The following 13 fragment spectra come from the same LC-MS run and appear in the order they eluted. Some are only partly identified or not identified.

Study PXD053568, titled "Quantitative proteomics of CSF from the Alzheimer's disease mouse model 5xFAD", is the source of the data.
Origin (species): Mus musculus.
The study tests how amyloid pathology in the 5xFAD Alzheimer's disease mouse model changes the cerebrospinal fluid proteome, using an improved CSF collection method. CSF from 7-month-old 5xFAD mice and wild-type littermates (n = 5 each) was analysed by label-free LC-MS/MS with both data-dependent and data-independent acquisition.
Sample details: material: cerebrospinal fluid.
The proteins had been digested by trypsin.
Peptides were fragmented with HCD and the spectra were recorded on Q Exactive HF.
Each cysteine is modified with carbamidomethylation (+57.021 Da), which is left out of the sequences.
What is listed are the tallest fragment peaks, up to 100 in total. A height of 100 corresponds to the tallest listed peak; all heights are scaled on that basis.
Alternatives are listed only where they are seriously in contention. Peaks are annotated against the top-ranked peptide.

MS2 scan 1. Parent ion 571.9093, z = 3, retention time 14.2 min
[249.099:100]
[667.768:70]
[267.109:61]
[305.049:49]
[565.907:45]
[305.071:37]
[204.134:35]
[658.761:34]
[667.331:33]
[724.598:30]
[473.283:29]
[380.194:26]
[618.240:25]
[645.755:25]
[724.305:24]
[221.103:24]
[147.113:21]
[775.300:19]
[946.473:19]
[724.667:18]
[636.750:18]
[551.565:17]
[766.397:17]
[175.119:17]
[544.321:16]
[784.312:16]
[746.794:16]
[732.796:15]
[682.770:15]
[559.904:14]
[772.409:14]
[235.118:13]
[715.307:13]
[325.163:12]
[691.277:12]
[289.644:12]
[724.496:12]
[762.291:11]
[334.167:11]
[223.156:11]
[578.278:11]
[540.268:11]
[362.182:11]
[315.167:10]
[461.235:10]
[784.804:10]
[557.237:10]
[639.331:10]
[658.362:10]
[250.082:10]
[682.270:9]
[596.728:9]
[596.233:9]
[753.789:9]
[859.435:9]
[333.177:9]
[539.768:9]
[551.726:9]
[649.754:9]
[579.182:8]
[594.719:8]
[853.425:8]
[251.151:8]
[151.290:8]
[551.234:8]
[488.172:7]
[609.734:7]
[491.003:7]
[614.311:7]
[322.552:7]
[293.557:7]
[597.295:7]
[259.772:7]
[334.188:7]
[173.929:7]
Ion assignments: 147.11 y1, 204.13 y2, 223.16 int. HI-CO, 235.12 int. PH, 249.10 b2-H2O, 251.15 int. HI, 267.11 b2, 315.17 y3-H2O, 333.18 y3, 362.18 b3-H2O, 380.19 b3, 461.24 y4, 565.91 prec-H2O^3, 614.31 b5, 618.24 b10-H2O^2, 658.76 y11-H2O^2, 667.77 y11^2, 682.27 b11-H2O^2, 682.77 b11-NH3^2, 691.28 b11^2, 715.31 y12-H2O^2, 724.31 y12^2, 746.79 b12-H2O^2, 775.30 b13-H2O^2, 784.31 b13^2
Sequence: EHIPHTEQQDQEGK with a calcium ion in place of two protons (+37.947 Da) (unlocalised) (fairly high, 90%)
Source protein: SPARC-like protein 1 (Sparcl1, P70663)

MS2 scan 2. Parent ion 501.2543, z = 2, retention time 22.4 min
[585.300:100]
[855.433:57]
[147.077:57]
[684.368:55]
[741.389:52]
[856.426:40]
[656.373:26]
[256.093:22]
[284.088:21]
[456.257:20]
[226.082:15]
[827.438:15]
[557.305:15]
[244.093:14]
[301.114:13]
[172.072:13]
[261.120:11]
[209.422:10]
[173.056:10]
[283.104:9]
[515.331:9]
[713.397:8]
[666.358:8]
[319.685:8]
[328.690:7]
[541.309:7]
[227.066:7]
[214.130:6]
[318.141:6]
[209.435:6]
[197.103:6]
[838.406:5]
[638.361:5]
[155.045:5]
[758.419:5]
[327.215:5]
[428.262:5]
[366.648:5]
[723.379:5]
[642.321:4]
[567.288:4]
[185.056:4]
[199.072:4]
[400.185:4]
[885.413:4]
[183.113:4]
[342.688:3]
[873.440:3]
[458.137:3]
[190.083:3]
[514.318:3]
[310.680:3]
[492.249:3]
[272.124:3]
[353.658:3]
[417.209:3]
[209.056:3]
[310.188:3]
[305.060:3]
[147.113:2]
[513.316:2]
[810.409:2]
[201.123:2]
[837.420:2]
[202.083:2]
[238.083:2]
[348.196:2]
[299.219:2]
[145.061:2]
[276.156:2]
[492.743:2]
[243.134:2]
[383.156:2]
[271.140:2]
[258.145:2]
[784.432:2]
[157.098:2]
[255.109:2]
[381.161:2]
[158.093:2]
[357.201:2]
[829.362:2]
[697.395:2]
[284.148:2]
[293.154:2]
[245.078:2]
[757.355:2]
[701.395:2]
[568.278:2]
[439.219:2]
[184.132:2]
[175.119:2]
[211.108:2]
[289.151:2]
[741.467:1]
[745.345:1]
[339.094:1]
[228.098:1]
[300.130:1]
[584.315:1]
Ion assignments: 147.08 y1, 157.10 int. VG, 172.07 int. GN, 197.10 b2-NH3, 214.13 b2, 243.13 int. LE, 244.09 y2-NH3, 261.12 y2, 271.14 int. VGN, 284.15 b5-H2O^2, 293.15 b5^2, 299.22 a3, 300.13 y3-H2O, 301.11 y3-NH3, 310.19 b3-NH3, 318.14 y3, 327.22 b3, 342.69 b6^2, 400.19 y4-NH3, 417.21 y4, 428.26 a4, 456.26 b4, 492.25 prec-H2O^2, 492.74 prec-NH3^2, 557.31 a5, 567.29 b5-H2O, 568.28 b5-NH3, 585.30 b5, 656.37 a6, 666.36 b6-H2O, 684.37 b6, 713.40 a7, 723.38 b7-H2O, 741.39 b7, 827.44 a8, 837.42 b8-H2O, 838.41 b8-NH3, 855.43 b8
Sequence: GRLEEVGNQ (high, 99%)
Monoisotopic mass: 1000.4938 Da; Cleavages seen: 7 of 8; Source protein: Apolipoprotein E (Apoe, P08226)

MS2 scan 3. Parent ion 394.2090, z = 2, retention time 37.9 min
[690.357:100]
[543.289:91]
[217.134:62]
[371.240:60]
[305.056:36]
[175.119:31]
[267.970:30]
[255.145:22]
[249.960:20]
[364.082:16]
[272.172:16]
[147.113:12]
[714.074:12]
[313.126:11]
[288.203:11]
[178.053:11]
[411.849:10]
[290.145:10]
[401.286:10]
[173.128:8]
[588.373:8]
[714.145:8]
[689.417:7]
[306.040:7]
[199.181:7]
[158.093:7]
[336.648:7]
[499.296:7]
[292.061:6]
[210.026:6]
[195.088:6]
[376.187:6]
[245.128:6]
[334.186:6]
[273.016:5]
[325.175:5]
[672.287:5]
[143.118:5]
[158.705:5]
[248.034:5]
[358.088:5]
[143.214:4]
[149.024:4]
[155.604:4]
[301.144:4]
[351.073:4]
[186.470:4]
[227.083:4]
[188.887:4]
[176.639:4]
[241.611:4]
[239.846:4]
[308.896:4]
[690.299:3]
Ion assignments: 158.09 y1-NH3, 175.12 y1, 217.13 a2, 245.13 b2, 255.15 y2-NH3, 272.17 y2, 371.24 y3, 543.29 y5, 690.36 y6
Sequence: PFGDVPR (fairly high, 95%)
Monoisotopic mass: 786.4024 Da; Cleavages seen: 5 of 6

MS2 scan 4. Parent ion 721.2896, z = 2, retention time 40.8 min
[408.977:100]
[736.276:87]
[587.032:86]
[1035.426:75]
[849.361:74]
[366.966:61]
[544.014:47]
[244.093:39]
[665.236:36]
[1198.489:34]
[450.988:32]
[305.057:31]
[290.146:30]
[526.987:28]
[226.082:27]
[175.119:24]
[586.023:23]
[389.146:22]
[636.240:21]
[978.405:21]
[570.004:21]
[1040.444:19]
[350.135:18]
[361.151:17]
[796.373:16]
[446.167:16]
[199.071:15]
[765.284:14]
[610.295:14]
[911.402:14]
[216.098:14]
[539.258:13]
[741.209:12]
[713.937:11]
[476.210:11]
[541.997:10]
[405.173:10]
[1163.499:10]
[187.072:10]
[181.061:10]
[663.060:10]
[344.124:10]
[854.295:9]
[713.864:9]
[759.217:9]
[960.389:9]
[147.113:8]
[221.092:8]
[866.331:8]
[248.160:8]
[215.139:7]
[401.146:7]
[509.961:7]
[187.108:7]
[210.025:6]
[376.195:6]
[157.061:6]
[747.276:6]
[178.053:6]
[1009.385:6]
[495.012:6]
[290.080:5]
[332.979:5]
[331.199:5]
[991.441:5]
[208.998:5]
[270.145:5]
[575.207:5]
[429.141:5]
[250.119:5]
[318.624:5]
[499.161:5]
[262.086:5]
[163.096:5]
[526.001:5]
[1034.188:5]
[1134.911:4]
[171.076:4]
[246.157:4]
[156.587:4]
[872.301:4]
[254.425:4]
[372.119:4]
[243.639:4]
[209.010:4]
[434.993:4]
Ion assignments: 147.11 y1, 216.10 a2, 226.08 b2-H2O, 244.09 b2, 248.16 y2, 350.14 int. YGE, 389.15 b3-H2O, 446.17 b4-H2O, 575.21 b5-H2O, 665.24 y5, 736.28 y6, 849.36 y7, 960.39 y8-H2O, 978.41 y8, 1035.43 y9, 1198.49 y10
Sequence: ENYGELAD[-18.0106]CCTK (fairly high, 85%); else other (very low, 15%)
Monoisotopic mass: 1440.5650 Da; Cleavages seen: 8 of 11; Source protein: Albumin (Alb, P07724)

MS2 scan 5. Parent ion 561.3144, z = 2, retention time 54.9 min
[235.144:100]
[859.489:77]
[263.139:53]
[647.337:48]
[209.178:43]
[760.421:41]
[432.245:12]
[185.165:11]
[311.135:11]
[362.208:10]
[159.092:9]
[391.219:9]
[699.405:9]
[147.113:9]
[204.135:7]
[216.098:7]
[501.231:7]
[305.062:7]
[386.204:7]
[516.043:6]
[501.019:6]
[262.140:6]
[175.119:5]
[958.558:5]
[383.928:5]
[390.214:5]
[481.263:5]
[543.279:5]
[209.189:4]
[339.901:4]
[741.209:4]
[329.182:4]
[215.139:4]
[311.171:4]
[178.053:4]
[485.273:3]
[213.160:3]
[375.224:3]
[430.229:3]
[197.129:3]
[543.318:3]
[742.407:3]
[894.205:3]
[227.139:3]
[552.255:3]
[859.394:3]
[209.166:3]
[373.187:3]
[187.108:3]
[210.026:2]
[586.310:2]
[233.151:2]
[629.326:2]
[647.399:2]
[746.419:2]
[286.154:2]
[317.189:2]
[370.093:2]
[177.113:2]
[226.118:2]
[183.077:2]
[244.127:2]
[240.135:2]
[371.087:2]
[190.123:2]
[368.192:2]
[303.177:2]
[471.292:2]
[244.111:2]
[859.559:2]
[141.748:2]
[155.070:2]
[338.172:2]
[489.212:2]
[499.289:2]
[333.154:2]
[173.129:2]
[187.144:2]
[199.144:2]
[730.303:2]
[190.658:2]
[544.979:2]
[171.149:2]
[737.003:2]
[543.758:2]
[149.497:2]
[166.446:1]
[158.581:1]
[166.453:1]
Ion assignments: 147.11 y1, 171.15 int. VV-CO, 185.17 int. VI-CO, 199.14 int. VV, 213.16 int. VI, 216.10 int. SQ, 235.14 a2, 244.13 y2-H2O, 262.14 y2, 263.14 b2, 311.17 int. ISQ-H2O, 329.18 int. ISQ, 362.21 b3, 375.22 y3, 386.20 int. ISQG, 432.25 y4, 543.28 y5-NH3, 629.33 y6-H2O, 647.34 y6, 742.41 y7-H2O, 760.42 y7, 859.49 y8, 958.56 y9
Sequence: YVVISQGLDK (high, 99%)
Monoisotopic mass: 1120.6128 Da; Cleavages seen: 8 of 9; Source protein: Prolow-density lipoprotein receptor-related protein 1 (Lrp1, Q91ZX7)

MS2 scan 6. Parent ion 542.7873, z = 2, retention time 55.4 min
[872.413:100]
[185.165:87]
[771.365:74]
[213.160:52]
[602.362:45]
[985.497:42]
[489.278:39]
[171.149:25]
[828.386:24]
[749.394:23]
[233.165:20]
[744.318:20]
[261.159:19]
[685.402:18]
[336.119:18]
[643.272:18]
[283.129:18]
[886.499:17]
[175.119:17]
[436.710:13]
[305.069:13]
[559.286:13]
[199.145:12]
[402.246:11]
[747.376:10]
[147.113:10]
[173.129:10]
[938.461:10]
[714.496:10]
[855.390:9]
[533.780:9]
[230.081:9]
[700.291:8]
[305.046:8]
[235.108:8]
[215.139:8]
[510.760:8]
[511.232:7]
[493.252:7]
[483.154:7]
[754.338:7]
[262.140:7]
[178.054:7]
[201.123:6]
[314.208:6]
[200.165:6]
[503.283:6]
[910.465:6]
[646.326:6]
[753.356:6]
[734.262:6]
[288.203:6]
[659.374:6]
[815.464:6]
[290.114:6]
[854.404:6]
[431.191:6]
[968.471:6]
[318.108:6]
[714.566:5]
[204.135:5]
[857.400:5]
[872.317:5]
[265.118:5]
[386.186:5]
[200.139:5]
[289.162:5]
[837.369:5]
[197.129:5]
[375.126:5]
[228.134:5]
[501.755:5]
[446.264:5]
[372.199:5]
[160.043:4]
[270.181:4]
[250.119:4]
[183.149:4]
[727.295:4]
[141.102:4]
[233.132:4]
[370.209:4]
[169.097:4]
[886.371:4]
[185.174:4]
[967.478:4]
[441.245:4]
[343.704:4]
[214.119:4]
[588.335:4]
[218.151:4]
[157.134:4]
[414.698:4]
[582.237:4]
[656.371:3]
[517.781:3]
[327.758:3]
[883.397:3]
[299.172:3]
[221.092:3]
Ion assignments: 147.11 y1, 185.17 a2, 197.13 int. LT-H2O, 213.16 b2, 215.14 int. LT, 261.16 y2, 314.21 b3, 318.11 int. TPD[+21.9819]-H2O, 336.12 int. TPD[+21.9819], 386.19 y6^2, 436.71 y7^2, 493.25 y8^2, 533.78 prec-H2O^2, 753.36 y6-H2O, 754.34 y6-NH3, 771.37 y6, 854.40 y7-H2O, 855.39 y7-NH3, 872.41 y7, 910.47 a8, 938.46 b8, 967.48 y8-H2O, 968.47 y8-NH3, 985.50 y8
Sequence: VLTPDLYNK and a sodium ion in place of a proton (+21.982 Da), position not fixed by the fragments (fairly high, 90%)
Source protein: Creatine kinase M-type (Ckm, P07310)

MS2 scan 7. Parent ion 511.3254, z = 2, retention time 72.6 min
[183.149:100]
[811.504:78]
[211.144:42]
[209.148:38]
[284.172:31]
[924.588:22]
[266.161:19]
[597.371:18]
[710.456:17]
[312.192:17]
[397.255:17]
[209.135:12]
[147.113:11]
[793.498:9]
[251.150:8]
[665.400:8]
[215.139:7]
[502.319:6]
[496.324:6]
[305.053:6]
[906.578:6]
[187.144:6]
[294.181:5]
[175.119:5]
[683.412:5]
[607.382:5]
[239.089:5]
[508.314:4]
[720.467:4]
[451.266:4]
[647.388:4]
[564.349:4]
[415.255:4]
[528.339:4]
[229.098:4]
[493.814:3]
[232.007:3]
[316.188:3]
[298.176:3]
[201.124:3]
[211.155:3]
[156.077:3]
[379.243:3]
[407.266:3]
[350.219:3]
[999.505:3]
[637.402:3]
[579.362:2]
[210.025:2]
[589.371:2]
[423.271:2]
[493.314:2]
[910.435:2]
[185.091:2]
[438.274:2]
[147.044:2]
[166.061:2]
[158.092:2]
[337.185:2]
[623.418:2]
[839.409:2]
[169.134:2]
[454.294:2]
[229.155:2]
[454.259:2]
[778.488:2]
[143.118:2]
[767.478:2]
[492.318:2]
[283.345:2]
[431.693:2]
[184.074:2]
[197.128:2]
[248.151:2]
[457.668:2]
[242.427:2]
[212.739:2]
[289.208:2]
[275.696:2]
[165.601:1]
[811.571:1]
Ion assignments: 147.11 y1, 183.15 a2, 187.14 int. LT-CO, 197.13 int. LT-H2O, 201.12 int. TV, 211.14 b2, 215.14 int. LT, 251.15 int. LH, 266.16 y2-H2O, 284.17 y2, 294.18 b3-H2O, 298.18 int. TLT-H2O, 312.19 b3, 316.19 int. TLT, 350.22 int. VLH, 379.24 y3-H2O, 397.26 y3, 407.27 b4-H2O, 415.26 int. TLTV, 438.27 b8^2, 451.27 int. TVLH, 496.32 y4, 502.32 prec-H2O^2, 508.31 b5-H2O, 579.36 y5-H2O, 597.37 y5, 607.38 b6-H2O, 710.46 y6, 720.47 b7-H2O, 793.50 y7-H2O, 811.50 y7, 906.58 y8-H2O, 924.59 y8
Sequence: PLTLTVLHK (high, 99%)
Monoisotopic mass: 1020.6332 Da; Cleavages seen: 8 of 8; Source protein: Corticosteroid-binding globulin (Serpina6, Q06770)

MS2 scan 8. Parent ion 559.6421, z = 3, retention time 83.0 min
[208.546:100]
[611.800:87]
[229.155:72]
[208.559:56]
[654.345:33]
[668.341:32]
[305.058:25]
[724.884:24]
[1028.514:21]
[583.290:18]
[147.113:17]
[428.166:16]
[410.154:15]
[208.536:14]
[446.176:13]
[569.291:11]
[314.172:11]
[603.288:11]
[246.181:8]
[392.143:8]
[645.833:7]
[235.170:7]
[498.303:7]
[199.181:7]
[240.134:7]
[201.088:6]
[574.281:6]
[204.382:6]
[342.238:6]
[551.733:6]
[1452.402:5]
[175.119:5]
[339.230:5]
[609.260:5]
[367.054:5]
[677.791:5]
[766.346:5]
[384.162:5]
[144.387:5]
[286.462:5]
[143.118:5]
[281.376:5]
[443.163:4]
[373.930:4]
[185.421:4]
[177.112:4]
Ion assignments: 229.16 y2, 342.24 y3, 498.30 b4, 574.28 b10-H2O^2, 583.29 b10^2, 603.29 b11-NH3^2, 611.80 b11^2, 668.34 b12^2, 724.88 b13^2, 1028.51 b9
Sequence: RDILSSNNQHGILPL (fairly high, 90%)
Monoisotopic mass: 1675.9006 Da; Cleavages seen: 6 of 14; Source protein: Complement C3 (C3, P01027)

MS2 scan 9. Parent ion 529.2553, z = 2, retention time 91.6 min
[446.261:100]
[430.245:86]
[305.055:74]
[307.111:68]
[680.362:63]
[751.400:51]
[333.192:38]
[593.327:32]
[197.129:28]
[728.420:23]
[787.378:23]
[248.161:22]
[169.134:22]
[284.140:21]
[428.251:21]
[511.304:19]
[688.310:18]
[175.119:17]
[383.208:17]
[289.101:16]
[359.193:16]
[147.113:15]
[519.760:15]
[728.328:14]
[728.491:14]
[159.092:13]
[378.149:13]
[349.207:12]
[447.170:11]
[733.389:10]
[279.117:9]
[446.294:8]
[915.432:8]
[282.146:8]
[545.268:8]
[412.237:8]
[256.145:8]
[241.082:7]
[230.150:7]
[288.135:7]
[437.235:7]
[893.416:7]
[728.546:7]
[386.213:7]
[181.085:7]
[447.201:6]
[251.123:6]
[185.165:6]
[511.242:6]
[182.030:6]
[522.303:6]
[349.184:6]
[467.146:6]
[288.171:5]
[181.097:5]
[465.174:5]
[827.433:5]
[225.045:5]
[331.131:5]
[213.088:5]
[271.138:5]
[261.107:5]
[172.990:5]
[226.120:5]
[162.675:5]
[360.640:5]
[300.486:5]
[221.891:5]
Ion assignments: 147.11 y1, 230.15 y2-H2O, 248.16 y2, 279.12 a2, 289.10 b2-H2O, 307.11 b2, 349.21 y3, 378.15 b3, 428.25 y4-H2O, 446.26 y4, 447.17 b4-H2O, 593.33 y5, 680.36 y6, 733.39 y7-H2O, 751.40 y7
Sequence: [+27.9949]-MFASFPTTK (medium, 80%); else other (very low, 20%)

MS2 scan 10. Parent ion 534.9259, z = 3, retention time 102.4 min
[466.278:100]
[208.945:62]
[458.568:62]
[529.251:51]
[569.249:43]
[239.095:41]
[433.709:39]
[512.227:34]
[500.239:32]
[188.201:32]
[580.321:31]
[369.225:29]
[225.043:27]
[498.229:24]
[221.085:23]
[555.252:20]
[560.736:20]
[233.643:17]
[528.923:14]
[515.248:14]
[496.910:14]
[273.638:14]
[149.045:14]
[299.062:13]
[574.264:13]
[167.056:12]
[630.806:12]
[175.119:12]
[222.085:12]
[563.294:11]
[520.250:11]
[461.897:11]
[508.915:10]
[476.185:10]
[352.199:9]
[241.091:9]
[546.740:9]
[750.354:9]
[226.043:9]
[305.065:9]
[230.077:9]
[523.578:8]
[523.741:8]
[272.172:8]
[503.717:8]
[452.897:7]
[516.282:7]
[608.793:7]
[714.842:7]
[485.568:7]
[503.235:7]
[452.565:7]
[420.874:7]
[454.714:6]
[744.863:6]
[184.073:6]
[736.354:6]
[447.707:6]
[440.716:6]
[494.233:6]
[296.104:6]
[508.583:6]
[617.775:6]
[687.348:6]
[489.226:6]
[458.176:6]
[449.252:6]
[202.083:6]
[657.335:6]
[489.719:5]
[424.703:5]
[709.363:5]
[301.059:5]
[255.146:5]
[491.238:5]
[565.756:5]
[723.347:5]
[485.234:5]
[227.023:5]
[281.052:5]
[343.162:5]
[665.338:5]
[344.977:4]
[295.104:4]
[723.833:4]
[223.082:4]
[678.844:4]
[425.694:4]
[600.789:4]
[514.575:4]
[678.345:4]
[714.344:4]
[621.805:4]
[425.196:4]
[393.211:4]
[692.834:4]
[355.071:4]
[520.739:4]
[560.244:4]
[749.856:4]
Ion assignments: 175.12 y1, 202.08 a2, 230.08 b2, 233.64 y4^2, 255.15 y2-NH3, 272.17 y2, 343.16 b3, 352.20 y3-NH3, 369.23 y3, 420.87 y10^3, 449.25 y4-NH3, 458.57 y11^3, 466.28 y4, 496.91 y12^3, 523.74 y8^2, 528.92 prec-H2O^3, 529.25 prec-NH3^3, 563.29 y5-NH3, 565.76 y9-NH3^2, 574.26 y9^2, 580.32 y5, 621.81 y10-H2O^2, 630.81 y10^2, 678.35 y11-H2O^2, 678.84 y11-H2O^2 iso1, 687.35 y11^2, 736.35 y12-NH3^2, 744.86 y12^2
Sequence: NDLLTWIENPPPR and a calcium ion in place of two protons (+37.947 Da), position not fixed by the fragments (fairly high, 90%)
Source protein: Angiotensinogen (Agt, P11859)

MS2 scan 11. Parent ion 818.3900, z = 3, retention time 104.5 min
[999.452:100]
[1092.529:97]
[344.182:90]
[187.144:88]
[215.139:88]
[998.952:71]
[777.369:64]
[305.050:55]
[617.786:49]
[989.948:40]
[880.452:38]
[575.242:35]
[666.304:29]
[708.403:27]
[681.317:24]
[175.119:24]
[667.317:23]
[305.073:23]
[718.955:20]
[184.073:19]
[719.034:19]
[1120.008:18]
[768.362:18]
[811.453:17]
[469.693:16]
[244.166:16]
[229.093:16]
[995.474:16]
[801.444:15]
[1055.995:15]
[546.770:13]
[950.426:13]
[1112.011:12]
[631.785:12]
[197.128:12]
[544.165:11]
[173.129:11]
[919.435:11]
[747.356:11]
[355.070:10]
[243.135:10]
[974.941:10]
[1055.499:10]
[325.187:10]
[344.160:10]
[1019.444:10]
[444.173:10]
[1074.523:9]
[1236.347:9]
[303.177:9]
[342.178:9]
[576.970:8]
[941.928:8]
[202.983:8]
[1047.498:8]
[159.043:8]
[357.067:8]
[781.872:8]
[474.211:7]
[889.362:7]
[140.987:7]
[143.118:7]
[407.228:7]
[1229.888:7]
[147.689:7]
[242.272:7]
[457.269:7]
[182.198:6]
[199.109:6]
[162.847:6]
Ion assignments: 175.12 y1, 187.14 a2, 197.13 b2-H2O, 215.14 b2, 243.14 int. LE, 325.19 int. PNI, 344.18 b3, 457.27 b4, 546.77 y10^2, 708.40 y6, 880.45 y8, 950.43 y18^2, 989.95 y19-H2O^2, 995.47 y9, 998.95 y19^2, 999.45 y19^2 iso1, 1055.50 y20^2, 1056.00 y20^2 iso1, 1074.52 y10-H2O, 1092.53 y10, 1120.01 y21^2
Sequence: TLEIPGSSDPNIVPDGDFSSLVR plus a calcium ion in place of two protons (+37.947 Da), site not determined (low, 40%); else other (low, 60%)

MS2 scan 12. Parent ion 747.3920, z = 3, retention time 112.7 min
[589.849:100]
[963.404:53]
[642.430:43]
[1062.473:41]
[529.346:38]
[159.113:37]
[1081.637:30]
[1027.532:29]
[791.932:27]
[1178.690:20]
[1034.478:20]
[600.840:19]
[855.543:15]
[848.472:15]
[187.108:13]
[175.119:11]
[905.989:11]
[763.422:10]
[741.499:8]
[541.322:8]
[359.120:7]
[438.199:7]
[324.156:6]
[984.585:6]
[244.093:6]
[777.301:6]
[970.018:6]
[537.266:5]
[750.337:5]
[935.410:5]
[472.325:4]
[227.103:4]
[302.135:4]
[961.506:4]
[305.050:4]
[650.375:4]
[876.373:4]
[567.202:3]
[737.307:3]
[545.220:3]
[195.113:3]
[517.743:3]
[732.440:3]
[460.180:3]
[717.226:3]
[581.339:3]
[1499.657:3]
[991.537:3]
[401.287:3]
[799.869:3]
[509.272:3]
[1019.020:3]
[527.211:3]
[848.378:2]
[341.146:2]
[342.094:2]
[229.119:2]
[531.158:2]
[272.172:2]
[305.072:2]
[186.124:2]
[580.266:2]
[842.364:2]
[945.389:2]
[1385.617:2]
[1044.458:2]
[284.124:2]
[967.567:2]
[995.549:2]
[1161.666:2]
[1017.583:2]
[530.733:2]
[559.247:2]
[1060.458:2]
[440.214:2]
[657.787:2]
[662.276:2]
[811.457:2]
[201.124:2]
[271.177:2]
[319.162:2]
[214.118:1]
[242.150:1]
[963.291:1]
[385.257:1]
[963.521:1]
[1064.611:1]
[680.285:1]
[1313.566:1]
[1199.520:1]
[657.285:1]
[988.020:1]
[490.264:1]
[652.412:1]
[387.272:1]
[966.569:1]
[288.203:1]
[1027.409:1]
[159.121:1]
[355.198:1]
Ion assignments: 159.11 a2, 175.12 y1, 186.12 int. NV-CO, 187.11 b2, 195.11 int. PP, 201.12 int. DL-CO, 214.12 int. NV, 227.10 int. PE, 229.12 int. DL, 242.15 int. LGA, 244.09 int. DQ, 271.18 y2-NH3, 284.12 b3-H2O, 288.20 y2, 302.14 b3, 324.16 int. PPE, 341.15 int. PEN, 359.12 int. DQD, 401.29 y3, 438.20 int. PPEN, 440.21 int. PENV, 472.33 y4, 527.21 b5-H2O, 529.35 y5, 537.27 int. PPENV, 541.32 y10^2, 545.22 b5, 581.34 y11-NH3^2, 589.85 y11^2, 642.43 y6, 741.50 y7, 763.42 y14^2, 791.93 y15^2, 848.47 y16^2, 855.54 y8, 905.99 y17^2, 935.41 a9, 945.39 b9-H2O, 961.51 y18-NH3^2, 963.40 b9, 966.57 y9-H2O, 967.57 y9-NH3, 970.02 y18^2, 984.59 y9, 1019.02 y19-NH3^2, 1027.53 y19^2, 1034.48 a10, 1044.46 b10-H2O, 1062.47 b10, 1064.61 y10-NH3, 1081.64 y10, 1161.67 y11-NH3, 1178.69 y11, 1385.62 b13, 1499.66 b14
Sequence: SVDQDLGPEVPPENVLGALLR + a sodium ion in place of a proton (+21.982 Da) (site open) (fairly high, 90%)
Source protein: ProSAAS (Pcsk1n, Q9QXV0)

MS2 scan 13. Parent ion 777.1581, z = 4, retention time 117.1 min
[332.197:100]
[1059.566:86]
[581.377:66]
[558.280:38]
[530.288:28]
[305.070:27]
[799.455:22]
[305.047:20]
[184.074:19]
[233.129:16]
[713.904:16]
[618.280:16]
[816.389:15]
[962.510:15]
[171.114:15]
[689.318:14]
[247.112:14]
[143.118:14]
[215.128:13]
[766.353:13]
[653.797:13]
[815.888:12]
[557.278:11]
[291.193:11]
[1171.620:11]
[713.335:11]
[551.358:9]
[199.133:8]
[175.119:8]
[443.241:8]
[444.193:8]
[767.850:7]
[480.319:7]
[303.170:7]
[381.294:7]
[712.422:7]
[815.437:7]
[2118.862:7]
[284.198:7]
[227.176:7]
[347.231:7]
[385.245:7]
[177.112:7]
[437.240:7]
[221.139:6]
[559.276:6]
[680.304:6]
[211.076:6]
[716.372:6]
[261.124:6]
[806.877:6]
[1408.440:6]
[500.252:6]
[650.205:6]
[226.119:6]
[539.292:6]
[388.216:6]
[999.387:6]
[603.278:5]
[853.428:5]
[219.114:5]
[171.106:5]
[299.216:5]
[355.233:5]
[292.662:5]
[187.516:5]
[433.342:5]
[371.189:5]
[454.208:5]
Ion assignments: 143.12 a2, 171.11 b2, 175.12 y1, 284.20 b3, 291.19 y5^2, 385.25 b4, 530.29 y9^2, 581.38 y5, 712.42 y6, 799.46 y7, 962.51 y8, 1059.57 y9
Sequence: AVLTM[+15.9949]DETGTEAAAATVLLAVPYSMPPIVR picked at isotope +2 (fairly high, 90%)
Monoisotopic mass: 3102.5981 Da; Cleavages seen: 9 of 29; Source protein: Serine (or cysteine) peptidase inhibitor, clade A, member 1C (Serpina1c, A0A0R4J0X5)